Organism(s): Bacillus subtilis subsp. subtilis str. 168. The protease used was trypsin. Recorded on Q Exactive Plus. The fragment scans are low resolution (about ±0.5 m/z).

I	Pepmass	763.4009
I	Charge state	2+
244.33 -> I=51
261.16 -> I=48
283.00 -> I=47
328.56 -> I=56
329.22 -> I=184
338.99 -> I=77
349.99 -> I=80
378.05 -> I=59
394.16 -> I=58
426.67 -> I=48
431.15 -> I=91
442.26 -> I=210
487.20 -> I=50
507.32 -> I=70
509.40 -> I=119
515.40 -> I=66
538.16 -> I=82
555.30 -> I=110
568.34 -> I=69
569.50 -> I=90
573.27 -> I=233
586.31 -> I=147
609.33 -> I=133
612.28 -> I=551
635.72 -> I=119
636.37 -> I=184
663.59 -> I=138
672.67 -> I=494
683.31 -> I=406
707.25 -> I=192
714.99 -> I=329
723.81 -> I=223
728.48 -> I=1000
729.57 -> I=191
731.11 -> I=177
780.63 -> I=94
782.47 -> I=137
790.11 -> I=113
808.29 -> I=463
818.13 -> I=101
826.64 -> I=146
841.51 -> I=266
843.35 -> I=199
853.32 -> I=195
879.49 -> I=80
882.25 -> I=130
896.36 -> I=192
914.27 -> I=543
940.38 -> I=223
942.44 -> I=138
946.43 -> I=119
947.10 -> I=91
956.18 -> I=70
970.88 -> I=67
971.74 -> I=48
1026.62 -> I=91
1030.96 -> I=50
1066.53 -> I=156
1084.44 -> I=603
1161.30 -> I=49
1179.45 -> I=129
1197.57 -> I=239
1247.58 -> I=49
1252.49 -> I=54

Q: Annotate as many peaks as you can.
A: 1084.44 is b_12, 612.28 is y_5, 914.27 is b_10, 683.31 is y_6, 1197.57 is b_13, 940.38 is y_9, 442.26 is y_3, 843.35 is b_9, 853.32 is y_8, 896.36 is b_10-H2O, 329.22 is y_2, 1066.53 is b_12-H2O, 586.31 is b_6, 1179.45 is b_13-H2O, 555.30 is y_4, 568.34 is b_6-H2O, 515.40 is b_5, 487.20 is a_5

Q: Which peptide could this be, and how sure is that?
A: VTSLNASVAAGLLM(+15.99)Y (confidence 98%)